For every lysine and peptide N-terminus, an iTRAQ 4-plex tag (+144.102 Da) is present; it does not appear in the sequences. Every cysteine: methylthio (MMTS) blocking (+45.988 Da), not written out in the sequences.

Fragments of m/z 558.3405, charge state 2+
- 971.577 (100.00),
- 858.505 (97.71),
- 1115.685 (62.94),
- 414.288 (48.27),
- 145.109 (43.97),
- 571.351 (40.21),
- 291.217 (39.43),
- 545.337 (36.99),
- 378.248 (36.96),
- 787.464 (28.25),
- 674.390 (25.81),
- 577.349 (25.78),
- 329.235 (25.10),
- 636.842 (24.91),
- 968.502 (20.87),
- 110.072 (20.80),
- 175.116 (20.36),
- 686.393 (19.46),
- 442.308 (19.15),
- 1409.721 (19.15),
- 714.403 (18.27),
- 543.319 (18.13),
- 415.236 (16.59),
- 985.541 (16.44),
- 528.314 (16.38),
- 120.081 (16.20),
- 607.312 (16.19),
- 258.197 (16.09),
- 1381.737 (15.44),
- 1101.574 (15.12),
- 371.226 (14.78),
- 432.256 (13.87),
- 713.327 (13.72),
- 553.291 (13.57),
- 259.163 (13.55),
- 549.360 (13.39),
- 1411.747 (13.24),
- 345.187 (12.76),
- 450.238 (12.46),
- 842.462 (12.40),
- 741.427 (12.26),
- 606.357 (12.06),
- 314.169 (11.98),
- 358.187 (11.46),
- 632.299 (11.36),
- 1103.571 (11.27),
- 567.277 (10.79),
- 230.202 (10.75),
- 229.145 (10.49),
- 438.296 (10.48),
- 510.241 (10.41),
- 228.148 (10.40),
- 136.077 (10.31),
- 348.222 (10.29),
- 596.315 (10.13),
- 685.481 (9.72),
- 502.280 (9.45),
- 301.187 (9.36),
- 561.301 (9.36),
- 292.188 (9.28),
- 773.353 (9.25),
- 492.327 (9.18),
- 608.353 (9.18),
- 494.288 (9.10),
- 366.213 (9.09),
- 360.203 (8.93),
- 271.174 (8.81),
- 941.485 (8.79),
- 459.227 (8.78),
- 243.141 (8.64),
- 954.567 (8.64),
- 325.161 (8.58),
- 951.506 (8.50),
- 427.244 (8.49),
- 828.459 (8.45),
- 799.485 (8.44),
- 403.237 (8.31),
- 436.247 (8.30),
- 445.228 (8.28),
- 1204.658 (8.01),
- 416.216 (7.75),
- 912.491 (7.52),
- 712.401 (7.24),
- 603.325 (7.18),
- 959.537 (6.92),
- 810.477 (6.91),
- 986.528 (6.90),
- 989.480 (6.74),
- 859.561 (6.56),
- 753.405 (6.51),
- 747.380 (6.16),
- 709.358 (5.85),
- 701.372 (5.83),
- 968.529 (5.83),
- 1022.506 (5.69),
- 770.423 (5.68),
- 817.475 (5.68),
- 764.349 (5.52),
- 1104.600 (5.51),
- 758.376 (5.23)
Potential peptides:
* IALELGSLR	99%
PTMs: only the fixed ones; Calculated monoisotopic mass: 1114.6832 Da; Cleavages seen: 6 of 8; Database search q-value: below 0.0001; From protein: Type I polyketide synthase (DN052_11300, A0A2W1KGV0); Position in protein: 2162-2170
Marked peaks:
m/z 175.116: y1
m/z 432.256: y4
m/z 545.337: y5
m/z 674.390: y6
m/z 787.464: y7
m/z 858.505: y8
m/z 258.197: b1
m/z 329.235: b2
m/z 442.308: b3
m/z 571.351: b4
m/z 271.174: y2-NH3
m/z 415.236: y4-NH3
m/z 528.314: y5-NH3
m/z 810.477: b7-H2O
m/z 230.202: a1
m/z 1115.685: prec
m/z 314.169: internal-ALE
m/z 371.226: internal-LGSL
m/z 145.109: tag ion

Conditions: Sample: Acidithiobacillus ferrooxidans ATCC 53993. The sample: strain: ATCC 53993; material: cells; itraq mix: control (114), adapted to 100 mM CdSO4 (115), 60 min shock in 75 mM CdSO4 (116). Digestion: trypsin. Instrument for these spectra: TripleTOF 5600.